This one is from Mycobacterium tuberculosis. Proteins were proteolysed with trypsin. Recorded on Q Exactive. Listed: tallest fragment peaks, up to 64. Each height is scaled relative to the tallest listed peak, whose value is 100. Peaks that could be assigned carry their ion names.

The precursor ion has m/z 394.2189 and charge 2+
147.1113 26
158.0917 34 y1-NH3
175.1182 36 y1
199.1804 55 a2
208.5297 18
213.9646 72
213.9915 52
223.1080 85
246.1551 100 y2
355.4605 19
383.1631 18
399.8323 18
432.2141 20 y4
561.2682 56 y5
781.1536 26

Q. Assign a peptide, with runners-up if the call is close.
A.
* LIEADAR (probable)

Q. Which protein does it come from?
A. L-cysteine desulfhydrase Cds1 (cds1, O69652), residues 23 to 29 (not unique: other genes encoding it, 1).

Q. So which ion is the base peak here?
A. For m/z 246.1551, the assignment is y2: the last 2 residues (AR), charge 1+.